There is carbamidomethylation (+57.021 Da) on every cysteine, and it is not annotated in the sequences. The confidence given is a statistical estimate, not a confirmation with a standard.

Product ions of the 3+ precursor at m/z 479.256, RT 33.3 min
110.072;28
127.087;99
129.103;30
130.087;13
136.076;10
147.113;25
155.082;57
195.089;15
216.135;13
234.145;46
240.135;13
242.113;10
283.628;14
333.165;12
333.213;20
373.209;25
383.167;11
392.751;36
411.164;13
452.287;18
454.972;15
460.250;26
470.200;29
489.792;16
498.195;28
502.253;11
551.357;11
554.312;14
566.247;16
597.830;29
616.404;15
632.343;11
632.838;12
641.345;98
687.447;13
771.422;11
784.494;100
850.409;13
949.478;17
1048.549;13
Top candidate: GPSSEGHPAALVVSK (very high, 99%)
Modifications: none
Molecular formula: C62H102N18O21
Calculated monoisotopic mass: 1434.7467 Da
Intensity explained: 77%
Bonds covered: 11 of 14
Source protein: Protein FAM234B (FAM234B, A2RU67)
Protein's organism: Homo sapiens
Precursor neutral mass: 1434.746 Da
Residues the ladder does not order: G6-H7, A10-V12
Peaks accounted for: 147.11 = y1 | 234.15 = y2 | 333.21 = y3 | 616.40 = y6 | 687.45 = y7 | 784.49 = y8 | 392.75 = y8^2 | 489.79 = y10^2 | 554.31 = y11^2 | 597.83 = y12^2 | 641.35 = y13^2 | 460.25 = y14^3 | 155.08 = b2 | 242.11 = b3 | 129.10 = y1-H2O | 130.09 = y1-NH3 | 216.14 = y2-H2O | 632.34 = y13-H2O^2 | 632.84 = y13-NH3^2 | 127.09 = a2 | 195.09 = internal GH | 240.14 = internal PAA | 411.16 = internal SEGH | 452.29 = internal PAALV | 551.36 = internal PAALVV | 110.07 = immonium H

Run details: The sample analysed here came from Homo sapiens. How were the ions fragmented? By HCD.